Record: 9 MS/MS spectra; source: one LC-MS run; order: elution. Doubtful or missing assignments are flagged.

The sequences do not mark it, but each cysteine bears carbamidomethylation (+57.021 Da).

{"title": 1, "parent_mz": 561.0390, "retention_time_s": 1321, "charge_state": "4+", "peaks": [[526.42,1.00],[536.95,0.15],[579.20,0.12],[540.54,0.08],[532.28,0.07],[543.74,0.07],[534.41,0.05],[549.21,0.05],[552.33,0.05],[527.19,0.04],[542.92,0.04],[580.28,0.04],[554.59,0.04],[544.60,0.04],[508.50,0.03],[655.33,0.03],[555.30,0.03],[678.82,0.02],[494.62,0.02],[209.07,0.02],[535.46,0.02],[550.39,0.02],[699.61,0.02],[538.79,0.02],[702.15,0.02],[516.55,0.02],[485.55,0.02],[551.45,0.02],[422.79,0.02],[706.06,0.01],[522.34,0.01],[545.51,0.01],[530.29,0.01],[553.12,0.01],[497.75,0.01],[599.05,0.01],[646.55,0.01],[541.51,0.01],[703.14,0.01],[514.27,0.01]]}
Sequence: HAAPAPSAKSS(ph)PSKHQPPPIR - 0.60; or HAAPAPSAKS(ph)SPSKHQPPPIR - 0.20; or HAAPAPS(ph)AKSSPSKHQPPPIR - 0.05
Annotation (best match):
m/z 209.07: b2 +HA
m/z 494.62: b11-H3PO4++
m/z 542.92: b12-H3PO4++
m/z 579.20: y5 or y10++
m/z 536.95: precursor-H3PO4++++

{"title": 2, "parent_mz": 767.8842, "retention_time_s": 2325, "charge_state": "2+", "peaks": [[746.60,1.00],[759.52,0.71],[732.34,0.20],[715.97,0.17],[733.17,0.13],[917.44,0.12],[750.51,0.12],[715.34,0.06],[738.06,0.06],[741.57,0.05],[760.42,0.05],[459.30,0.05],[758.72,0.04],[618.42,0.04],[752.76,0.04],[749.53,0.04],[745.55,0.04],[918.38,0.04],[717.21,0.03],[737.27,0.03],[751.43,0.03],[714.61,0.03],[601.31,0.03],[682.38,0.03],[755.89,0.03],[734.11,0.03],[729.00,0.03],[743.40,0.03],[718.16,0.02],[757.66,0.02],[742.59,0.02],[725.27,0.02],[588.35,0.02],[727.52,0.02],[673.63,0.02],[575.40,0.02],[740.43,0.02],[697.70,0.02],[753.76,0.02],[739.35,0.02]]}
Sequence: (carb)-KLFADAEEEQRR - 0.30; or K(carb)LFADAEEEQRR - 0.10
Annotation (best match):
m/z 459.30: y3 +QRR
m/z 588.35: y4 +E
m/z 917.44: y7 +AEE
m/z 682.38: y11++
m/z 618.42: b5
m/z 601.31: b5-NH3
m/z 918.38: y7 13C

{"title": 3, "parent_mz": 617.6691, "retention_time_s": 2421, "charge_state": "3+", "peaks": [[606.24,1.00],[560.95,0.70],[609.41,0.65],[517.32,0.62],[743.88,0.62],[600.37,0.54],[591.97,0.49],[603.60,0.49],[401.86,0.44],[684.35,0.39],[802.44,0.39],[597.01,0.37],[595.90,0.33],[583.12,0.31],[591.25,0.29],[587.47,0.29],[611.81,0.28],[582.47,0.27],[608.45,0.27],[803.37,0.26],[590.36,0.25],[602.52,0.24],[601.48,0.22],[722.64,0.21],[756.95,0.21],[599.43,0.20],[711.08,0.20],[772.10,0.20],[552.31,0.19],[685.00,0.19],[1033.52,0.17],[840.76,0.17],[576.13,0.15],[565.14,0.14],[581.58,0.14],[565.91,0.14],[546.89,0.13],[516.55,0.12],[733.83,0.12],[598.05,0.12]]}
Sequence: (carb)-KHVLSGTLGIPEHTYR - 0.20; or K(carb)HVLSGTLGIPEHTYR - 0.15
Annotation (best match):
m/z 576.13: y4
m/z 802.44: y6 +PE
m/z 401.86: y6++
m/z 722.64: y13++
m/z 772.10: y14++ +V
m/z 840.76: y15++ +H
m/z 560.95: y15+++
m/z 608.45: b5
m/z 590.36: b5-H2O
m/z 591.25: b5-NH3
m/z 516.55: b10-H2O++
m/z 611.81: precursor-H2O+++
m/z 803.37: y6 13C

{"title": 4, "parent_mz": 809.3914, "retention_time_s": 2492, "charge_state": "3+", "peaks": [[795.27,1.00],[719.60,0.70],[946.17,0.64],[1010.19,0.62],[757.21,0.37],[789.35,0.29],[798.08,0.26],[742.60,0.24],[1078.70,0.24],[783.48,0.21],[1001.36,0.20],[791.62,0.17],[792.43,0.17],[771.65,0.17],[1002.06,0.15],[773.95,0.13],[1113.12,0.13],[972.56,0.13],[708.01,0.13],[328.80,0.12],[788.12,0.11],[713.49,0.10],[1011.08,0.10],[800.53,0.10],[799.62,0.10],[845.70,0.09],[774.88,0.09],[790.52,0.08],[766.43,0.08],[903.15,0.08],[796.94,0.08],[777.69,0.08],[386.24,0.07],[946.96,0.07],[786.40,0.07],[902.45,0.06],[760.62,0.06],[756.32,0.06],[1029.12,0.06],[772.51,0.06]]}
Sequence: (carb)-NLHQSNFSLSGAQIDDNNPRR - 0.30
Annotation:
m/z 328.80: y5++
m/z 386.24: y6++ +D
m/z 845.70: y15++
m/z 902.45: y16++ +N
m/z 946.17: y17++ +S
m/z 1010.19: y18++ +Q
m/z 1078.70: y19++ +H
m/z 757.21: y20+++ +L
m/z 719.60: y19+++ or y13-H2O++

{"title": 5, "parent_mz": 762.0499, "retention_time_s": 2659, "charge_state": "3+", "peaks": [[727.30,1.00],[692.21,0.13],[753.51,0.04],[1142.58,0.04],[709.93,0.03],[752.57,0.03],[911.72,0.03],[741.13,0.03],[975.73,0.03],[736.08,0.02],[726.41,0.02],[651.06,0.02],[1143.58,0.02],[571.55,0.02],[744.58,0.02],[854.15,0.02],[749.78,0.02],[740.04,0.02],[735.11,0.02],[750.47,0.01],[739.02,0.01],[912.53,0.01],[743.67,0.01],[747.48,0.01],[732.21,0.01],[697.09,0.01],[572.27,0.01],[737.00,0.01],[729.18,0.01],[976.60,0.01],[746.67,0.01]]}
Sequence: WFKDGQELHPLETTVNPSGK as its M+1 isotope - 0.30; or WFKDGQELHPLETTVN(deam)PSGK - 0.25; or WFKDGQ(deam)ELHPLETTVNPSGK - 0.05
Annotation (best match):
m/z 1142.58: y11
m/z 911.72: y17++
m/z 975.73: y18++ +K
m/z 741.13: b12++
m/z 752.57: y14-H2O++
m/z 1143.58: y11 13C

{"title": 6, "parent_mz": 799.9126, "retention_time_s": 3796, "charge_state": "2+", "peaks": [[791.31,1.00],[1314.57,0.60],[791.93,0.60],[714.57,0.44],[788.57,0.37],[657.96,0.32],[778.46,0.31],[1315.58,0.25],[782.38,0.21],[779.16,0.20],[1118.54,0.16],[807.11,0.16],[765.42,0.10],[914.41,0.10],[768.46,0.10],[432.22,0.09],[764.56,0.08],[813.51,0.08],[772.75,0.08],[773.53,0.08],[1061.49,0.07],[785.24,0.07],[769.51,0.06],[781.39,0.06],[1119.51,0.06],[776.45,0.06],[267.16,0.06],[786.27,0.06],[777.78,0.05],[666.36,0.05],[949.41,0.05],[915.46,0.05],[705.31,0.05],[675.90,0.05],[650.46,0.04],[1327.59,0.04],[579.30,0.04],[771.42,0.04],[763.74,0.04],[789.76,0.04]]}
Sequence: (carb)-KLPVGFTFSFPCR - 0.90
Elemental formula: C75H111N19O18S | Error: +2.0 ppm | Cleavages seen: 9 of 12
Annotation:
m/z 432.22: y3 +PCR
m/z 579.30: y4 +F
m/z 666.36: y5 +S
m/z 813.51: y6 +F
m/z 914.41: y7 +T
m/z 1061.49: y8 +F
m/z 1118.54: y9 +G
m/z 1314.57: y11 +PV
m/z 657.96: y11++
m/z 714.57: y12++ +L
m/z 267.16: b2-H2O
m/z 768.46: b7-H2O
m/z 791.31: precursor-H2O++
m/z 1119.51: y9 13C
m/z 1315.58: y11 13C

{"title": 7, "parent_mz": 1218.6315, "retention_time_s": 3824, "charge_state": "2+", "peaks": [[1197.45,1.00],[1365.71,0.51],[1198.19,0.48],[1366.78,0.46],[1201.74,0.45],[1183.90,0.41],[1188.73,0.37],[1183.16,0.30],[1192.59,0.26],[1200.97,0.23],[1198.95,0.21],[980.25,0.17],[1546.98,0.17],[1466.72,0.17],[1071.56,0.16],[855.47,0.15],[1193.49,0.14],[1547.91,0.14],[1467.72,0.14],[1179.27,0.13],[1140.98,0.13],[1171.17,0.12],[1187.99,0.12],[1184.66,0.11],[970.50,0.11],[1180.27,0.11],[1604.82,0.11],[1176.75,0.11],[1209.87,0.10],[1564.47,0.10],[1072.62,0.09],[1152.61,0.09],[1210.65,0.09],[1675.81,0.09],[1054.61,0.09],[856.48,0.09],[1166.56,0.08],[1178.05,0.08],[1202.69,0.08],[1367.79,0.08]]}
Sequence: (carb)-LTLYDIAHTPGVAADLSHIETR - 0.35
Annotation:
m/z 855.47: y7
m/z 1365.71: y13
m/z 1071.56: b9
m/z 970.50: y8 or b8
m/z 1466.72: y14 or b14
m/z 1209.87: precursor-H2O++
m/z 856.48: y7 13C
m/z 1072.62: b9 13C
m/z 1366.78: y13 13C

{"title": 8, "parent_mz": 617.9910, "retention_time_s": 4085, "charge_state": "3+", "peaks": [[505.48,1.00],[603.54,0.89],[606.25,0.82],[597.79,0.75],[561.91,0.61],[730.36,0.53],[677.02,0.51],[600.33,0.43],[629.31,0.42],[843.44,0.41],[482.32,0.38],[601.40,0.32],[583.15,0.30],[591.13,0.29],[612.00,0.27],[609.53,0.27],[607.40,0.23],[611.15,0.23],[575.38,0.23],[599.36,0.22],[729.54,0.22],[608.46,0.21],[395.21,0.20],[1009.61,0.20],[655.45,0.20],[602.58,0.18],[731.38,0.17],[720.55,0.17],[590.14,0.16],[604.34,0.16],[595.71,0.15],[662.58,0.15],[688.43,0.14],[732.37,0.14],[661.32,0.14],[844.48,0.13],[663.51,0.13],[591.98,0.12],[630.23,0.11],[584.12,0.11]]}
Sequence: (carb)-CPLLKPWALTFSYGR - 0.35
Annotation:
m/z 395.21: y3 +YGR
m/z 482.32: y4 +S
m/z 629.31: y5 +F
m/z 730.36: y6 +T
m/z 843.44: y7 +L
m/z 599.36: y10++ +PWA
m/z 655.45: b5
m/z 1009.61: b8 +PWA
m/z 505.48: b8++
m/z 561.91: b9++ +L
m/z 729.54: b12++ +TFS
m/z 603.54: b10-H2O++
m/z 677.02: b11-H2O++
m/z 630.23: y5 13C
m/z 731.38: y6 13C
m/z 844.48: y7 13C

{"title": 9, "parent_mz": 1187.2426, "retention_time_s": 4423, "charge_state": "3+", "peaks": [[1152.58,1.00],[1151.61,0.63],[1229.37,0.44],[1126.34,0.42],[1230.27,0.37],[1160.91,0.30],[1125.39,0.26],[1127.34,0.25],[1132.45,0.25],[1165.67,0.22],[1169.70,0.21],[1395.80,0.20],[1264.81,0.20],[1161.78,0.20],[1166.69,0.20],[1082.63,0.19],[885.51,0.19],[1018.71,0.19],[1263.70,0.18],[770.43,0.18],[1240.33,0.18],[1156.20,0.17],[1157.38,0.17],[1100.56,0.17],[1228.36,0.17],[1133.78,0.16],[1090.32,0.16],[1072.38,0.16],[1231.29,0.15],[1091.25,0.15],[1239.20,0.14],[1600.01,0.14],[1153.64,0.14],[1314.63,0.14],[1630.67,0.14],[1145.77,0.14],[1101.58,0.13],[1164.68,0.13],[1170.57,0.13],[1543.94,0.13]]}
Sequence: FDKEEEAVAIANAAEVGLAGYFYSQDPAQIWR as its M+1 isotope - 0.30; or FDKEEEAVAIAN(deam)AAEVGLAGYFYSQDPAQIWR - 0.20
Annotation (best match):
m/z 770.43: y6
m/z 885.51: y7 +D
m/z 1100.56: y9 +SQ
m/z 1263.70: y10 +Y
m/z 1630.67: y13 +GYF
m/z 1600.01: b30++
m/z 1082.63: y9-H2O
m/z 1169.70: y21-H2O++
m/z 1264.81: b24-H2O++
m/z 1101.58: y9 13C

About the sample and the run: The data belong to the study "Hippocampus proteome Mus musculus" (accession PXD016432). Taxon: Mus musculus. The study tested whether faecal microbiota transplant from aged donor mice into antibiotic-treated young adult recipients alters the hippocampus, comparing recipients of aged-donor and age-matched adult-donor microbiota. Label-free quantitative proteomics was applied to recipient hippocampus tissue. Proteolysis was carried out with trypsin. For these measurements the instrument was Orbitrap Fusion ETD and fragmentation was done by CID. Fragment tolerance: 0.5 m/z.